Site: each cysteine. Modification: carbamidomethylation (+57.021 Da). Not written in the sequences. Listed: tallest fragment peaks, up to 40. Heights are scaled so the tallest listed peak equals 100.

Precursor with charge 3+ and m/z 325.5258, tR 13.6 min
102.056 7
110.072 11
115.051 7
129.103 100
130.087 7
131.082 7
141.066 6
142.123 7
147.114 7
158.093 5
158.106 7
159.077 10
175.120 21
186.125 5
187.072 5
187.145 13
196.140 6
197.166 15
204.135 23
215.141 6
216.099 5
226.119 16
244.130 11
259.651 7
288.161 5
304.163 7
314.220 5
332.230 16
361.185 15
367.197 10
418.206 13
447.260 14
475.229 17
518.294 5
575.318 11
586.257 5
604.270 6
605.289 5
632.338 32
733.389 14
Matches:
#1 KLTGGADKGK - fairly confident, 90%
Modified residues: none
Calculated monoisotopic mass: 973.5556 Da
Precursor error: -0.1 ppm
From protein: Nuclear protein localization protein 4 homolog (NPLOC4, Q8TAT6)
Residues: 170-179
Taxon: Homo sapiens
Observed mass: 973.556 Da
Stretches of unproven order: K1-L2
Labelled peaks: 147.114 y1; 204.135 y2; 332.230 y3; 447.260 y4; 518.294 y5; 259.651 y5++; 575.318 y6; 288.161 y6++; 632.338 y7; 733.389 y8; 367.197 y8++; 129.103 y1-H2O; 130.087 y1-NH3; 186.125 y2-H2O; 314.220 y3-H2O; 158.106 y3-NH3++; 216.099 internal TGG

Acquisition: Organism of origin: Homo sapiens. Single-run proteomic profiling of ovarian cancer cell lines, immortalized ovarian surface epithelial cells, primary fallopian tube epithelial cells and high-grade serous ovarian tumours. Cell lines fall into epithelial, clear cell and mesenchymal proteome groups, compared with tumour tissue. Sample conditions: material: cell line; strain: OVCA433. Protease: trypsin. Fragmented using HCD.